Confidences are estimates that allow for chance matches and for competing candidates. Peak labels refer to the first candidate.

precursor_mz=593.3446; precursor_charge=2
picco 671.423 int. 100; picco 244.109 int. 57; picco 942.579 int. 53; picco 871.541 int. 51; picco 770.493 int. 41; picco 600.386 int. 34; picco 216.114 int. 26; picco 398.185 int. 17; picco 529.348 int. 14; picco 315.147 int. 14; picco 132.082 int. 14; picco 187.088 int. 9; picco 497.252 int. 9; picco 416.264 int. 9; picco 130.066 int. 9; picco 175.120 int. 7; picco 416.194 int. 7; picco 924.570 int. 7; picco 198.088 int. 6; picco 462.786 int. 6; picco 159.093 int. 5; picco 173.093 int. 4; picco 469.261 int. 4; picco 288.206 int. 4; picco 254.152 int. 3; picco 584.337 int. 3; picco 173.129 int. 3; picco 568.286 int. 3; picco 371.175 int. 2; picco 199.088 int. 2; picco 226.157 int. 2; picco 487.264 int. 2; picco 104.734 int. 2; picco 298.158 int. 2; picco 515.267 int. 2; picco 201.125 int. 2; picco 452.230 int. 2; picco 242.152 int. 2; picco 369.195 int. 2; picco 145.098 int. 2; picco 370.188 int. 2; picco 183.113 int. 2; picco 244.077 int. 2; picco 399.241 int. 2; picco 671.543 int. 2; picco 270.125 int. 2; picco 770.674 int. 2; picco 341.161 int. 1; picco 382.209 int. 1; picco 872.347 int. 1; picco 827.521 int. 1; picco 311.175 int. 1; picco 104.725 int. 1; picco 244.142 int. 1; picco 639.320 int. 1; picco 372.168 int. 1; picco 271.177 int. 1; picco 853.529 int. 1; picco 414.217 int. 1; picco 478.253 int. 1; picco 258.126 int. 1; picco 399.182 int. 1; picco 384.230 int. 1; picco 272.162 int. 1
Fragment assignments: int. AT-CO at 145.098, imm. W at 159.093, int. AT at 173.093, int. TV-CO at 173.129, y1 at 175.120, int. TV-H2O at 183.113, int. TV at 201.125, a2 at 216.114, int. LQ at 242.152, b2 at 244.109, int. ATV-H2O at 254.152, int. WA at 258.126, y2-NH3 at 271.177, int. ATV at 272.162, y2 at 288.206, b3 at 315.147, b4-H2O at 398.185, y3-NH3 at 399.241, b4 at 416.194, y3 at 416.264, y9-H2O 2+ at 462.786, b5-H2O at 497.252, b5 at 515.267, y4 at 529.348, b6-H2O at 568.286, p-H2O 2+ at 584.337, y5 at 600.386, y6 at 671.423, y7 at 770.493, y8-H2O at 853.529, y8 at 871.541, y9-H2O at 924.570, y9 at 942.579
Candidate sequences:
* GWATVAALQLR, probability 0.99
Modifications: none; Chemical formula: C54H88N16O14; Monoisotopic mass: 1184.6666 Da; Explained intensity: 85%; Bonds covered: 9 of 10; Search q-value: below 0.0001

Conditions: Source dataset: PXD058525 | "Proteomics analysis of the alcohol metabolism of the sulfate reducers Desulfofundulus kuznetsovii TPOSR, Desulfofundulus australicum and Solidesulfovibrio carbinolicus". Conditions of this sample: material: cells; genotype: wild type; treatment: electron donor: ethanol; dose: 20 mM; medium: sulfate basal medium with cobalt and vitamin B12; time: mid-exponential phase. The protein sample was treated with trypsin for digestion. Run on Orbitrap Exploris 480, fragmented with HCD.